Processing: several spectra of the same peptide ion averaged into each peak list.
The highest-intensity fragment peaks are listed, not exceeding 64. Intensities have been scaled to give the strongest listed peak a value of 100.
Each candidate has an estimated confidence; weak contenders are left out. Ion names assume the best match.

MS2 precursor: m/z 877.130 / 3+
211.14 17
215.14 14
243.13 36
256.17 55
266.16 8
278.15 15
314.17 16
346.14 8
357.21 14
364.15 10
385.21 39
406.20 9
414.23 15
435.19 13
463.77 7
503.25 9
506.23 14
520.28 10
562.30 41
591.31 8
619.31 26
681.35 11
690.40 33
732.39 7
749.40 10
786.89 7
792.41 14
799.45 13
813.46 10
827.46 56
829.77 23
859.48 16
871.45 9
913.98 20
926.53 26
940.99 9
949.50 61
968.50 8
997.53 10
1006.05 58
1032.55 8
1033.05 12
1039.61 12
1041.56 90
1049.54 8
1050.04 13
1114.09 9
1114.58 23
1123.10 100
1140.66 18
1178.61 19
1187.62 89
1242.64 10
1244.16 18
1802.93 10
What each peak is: y2 +MK = 278.15 | y5 +GNI = 562.30 | y6 +K = 690.40 | y7 +H = 827.46 | y7 2+ = 414.23 | y8 +V = 926.53 | y8 2+ = 463.77 | y9 +L = 1039.61 | y10 +T = 1140.66 | y14 2+ = 799.45 | y16 2+ +ND = 913.98 | y17 2+ +A = 949.50 | y18 2+ +I = 1006.05 | y19 2+ +A = 1041.56 | y20 2+ +Y = 1123.10 | y21 2+ +E = 1187.62 | y22 2+ +I = 1244.16 | y22 3+ = 829.77 | b3 +AAI = 256.17 | b4 +E = 385.21 | b6 +YA = 619.31 | b7 +I = 732.39 | b17 = 1802.93 | y17-NH3 2+ = 940.99 | y18-NH3 2+ = 997.53 | y19-H2O 2+ = 1032.55 | y19-NH3 2+ = 1033.05 | y20-H2O 2+ = 1114.09 | y20-NH3 2+ = 1114.58 | y21-H2O 2+ = 1178.61 | b15-H2O 2+ = 786.89 | a4 = 357.21 | a6 = 591.31 | p-NH3 3+ = 871.45 | internal TL = 215.14 | internal IE = 243.13 | internal HK = 266.16 | internal AIE = 314.17 | internal EYA-H2O = 346.14 | internal EYA = 364.15 | internal IEY = 406.20
Proposed sequence: AAIEYAIANDRDSVTLVHKGNIMK (prob. 99%)
Theoretical neutral mass: 2628.3694 Da; Explained intensity: 87%; Backbone bonds with an ion: 15 of 23; Taxon: Escherichia coli; Residues whose order the peaks leave open: N9-D10, R11-V14, G20-I22, M23-K24

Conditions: Derived from Escherichia coli. The experiment used HCD for fragmentation.